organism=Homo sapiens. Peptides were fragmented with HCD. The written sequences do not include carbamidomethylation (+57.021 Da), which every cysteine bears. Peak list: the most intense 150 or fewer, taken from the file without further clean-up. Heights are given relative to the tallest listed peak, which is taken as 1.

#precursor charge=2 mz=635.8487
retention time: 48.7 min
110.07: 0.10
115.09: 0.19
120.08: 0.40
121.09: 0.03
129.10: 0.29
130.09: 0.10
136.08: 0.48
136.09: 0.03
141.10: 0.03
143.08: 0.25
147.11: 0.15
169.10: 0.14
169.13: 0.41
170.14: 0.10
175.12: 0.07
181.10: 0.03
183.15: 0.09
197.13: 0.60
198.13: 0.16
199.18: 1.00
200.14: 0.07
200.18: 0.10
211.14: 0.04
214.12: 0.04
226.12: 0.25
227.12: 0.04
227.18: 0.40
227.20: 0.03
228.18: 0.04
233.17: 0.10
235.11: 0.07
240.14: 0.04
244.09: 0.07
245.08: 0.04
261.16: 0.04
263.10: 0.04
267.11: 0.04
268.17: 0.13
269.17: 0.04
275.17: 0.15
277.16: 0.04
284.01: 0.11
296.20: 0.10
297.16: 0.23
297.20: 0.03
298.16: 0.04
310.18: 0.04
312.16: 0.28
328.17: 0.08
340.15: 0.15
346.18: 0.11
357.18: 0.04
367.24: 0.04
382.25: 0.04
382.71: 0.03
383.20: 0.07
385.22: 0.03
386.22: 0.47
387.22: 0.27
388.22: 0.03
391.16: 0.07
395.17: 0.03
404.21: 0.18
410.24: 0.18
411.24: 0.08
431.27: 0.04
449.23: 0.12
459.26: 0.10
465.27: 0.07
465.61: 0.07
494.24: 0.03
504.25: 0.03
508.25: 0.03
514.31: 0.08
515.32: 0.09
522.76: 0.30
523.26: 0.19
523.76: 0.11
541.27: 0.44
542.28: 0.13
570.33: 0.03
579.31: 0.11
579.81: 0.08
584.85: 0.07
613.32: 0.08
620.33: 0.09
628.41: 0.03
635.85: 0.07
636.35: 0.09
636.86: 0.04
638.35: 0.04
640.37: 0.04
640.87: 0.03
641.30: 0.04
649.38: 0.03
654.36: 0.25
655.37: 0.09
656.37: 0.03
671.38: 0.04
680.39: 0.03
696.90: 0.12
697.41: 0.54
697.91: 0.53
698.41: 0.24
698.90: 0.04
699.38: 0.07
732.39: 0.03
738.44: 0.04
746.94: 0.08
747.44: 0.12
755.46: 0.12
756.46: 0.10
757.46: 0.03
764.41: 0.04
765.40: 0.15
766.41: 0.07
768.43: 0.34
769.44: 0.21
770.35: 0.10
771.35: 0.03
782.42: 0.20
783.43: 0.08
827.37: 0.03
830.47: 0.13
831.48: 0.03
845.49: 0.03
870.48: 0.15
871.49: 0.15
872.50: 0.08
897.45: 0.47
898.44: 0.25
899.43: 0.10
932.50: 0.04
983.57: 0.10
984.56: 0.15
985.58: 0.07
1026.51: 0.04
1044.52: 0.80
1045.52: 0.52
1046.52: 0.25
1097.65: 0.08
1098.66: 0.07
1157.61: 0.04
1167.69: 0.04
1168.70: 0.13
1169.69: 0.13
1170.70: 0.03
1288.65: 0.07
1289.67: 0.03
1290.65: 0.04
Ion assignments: 147.11 is y1 +K; 275.17 is y3 +GA; 404.21 is y4 +E; 541.27 is y5 +H; 654.36 is y6 +L; 782.42 is y7 +Q; 897.45 is y8 +D; 449.23 is y8^2; 1044.52 is y9 +F; 522.76 is y9^2; 1157.61 is y10 +L; 579.31 is y10^2; 227.18 is b2 +LL; 129.10 is y1-18; 130.09 is y1-17; 200.14 is y2-18; 764.41 is y7-18; 765.40 is y7-17; 382.71 is y7-18^2; 383.20 is y7-17^2; 1026.51 is y9-18; 199.18 is a2; 635.85 is p^2; 357.18 is internal DQL; 391.16 is internal FDQ; 395.17 is internal HEGA; 504.25 is internal LFDQ; 508.25 is internal QLHE; 110.07 is immonium H; 120.08 is immonium F; 121.09 is immonium F 13C; 200.18 is a2 13C; 228.18 is b2 13C; 523.26 is y9^2 13C; 523.76 is y9^2 13C2; 542.28 is y5 13C; 579.81 is y10^2 13C; 636.35 is p^2 13C; 655.37 is y6 13C; 656.37 is y6 13C2; 766.41 is y7-17 13C; 783.43 is y7 13C; 1045.52 is y9 13C; 1046.52 is y9 13C2
Best match: LLFDQLHEGAK
Probability correct: 99%
Mods: none
Precursor error: +8.7 ppm
Share of listed intensity explained: 40%
Bond coverage: 9 of 10
Protein: Protein-L-isoaspartate(D-aspartate) O-methyltransferase (PCMT1, P22061)
Location: 71-81
Order not fixed by the main ion series: G9-A10